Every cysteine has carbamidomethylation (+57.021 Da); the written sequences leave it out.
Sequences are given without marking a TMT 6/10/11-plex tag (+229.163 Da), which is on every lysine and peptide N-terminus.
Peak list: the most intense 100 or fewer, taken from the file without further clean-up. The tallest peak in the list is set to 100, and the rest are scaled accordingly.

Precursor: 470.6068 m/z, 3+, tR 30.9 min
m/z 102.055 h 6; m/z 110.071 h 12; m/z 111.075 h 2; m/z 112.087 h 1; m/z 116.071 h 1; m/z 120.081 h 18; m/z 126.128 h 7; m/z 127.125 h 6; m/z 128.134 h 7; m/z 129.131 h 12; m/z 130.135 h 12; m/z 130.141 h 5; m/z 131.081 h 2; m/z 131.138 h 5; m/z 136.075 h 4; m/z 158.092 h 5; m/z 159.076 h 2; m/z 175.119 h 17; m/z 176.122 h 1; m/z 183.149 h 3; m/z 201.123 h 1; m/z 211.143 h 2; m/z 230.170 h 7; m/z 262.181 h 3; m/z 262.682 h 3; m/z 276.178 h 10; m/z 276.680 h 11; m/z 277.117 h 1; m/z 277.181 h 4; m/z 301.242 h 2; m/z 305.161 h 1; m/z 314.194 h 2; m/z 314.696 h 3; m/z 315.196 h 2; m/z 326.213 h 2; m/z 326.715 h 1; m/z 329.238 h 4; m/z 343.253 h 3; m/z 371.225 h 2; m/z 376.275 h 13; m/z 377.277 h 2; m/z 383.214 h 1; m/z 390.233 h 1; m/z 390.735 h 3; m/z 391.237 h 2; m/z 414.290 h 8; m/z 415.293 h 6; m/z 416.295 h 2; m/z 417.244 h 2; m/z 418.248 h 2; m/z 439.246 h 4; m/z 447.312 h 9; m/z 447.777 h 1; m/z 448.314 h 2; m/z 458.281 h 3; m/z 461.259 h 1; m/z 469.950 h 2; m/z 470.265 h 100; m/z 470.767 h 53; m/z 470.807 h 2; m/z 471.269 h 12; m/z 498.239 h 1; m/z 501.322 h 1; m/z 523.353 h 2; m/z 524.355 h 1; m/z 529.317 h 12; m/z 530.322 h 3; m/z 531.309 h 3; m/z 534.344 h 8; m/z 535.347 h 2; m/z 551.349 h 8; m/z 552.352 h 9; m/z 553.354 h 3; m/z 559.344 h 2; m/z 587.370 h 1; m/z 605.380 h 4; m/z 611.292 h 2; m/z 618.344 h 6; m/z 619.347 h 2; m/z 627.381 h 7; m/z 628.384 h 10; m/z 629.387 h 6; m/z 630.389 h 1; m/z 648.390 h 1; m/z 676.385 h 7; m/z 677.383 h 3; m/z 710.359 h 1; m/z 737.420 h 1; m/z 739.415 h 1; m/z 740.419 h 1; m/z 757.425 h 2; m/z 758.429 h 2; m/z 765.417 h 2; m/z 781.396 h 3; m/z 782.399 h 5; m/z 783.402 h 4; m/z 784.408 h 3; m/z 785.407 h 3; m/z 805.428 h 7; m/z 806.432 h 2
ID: VEAFEASAK [99%]
Modified residues: only the fixed ones
Molecular formula: C58[13C]8H106N12[15N]2O19
Theoretical neutral mass: 1408.7968 Da
Matched intensity: 30%
Backbone bonds with an ion: 8 of 8
Precursor neutral mass: 1408.799 Da
Ions assigned: 102.055 is imm. E, 120.081 is imm. F, 126.128 is reporter, 127.125 is reporter, 128.134 is reporter, 129.131 is reporter, 130.135 is reporter, 130.141 is reporter, 131.138 is reporter, 230.170 is intact tag, 301.242 is a1, 329.238 is b1, 376.275 is y1, 377.277 is y1 13C, 447.312 is y2, 448.314 is y2 13C, 458.281 is b2, 501.322 is a3, 529.317 is b3, 530.322 is b3 13C, 534.344 is y3, 535.347 is y3 13C, 587.370 is y4-H2O, 605.380 is y4, 648.390 is a4, 676.385 is b4, 677.383 is b4 13C, 805.428 is b5, 806.432 is b5 13C

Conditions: Species: Oceanidesulfovibrio marinus. Digestion was done with trypsin. Acquired on Q Exactive Plus with HCD.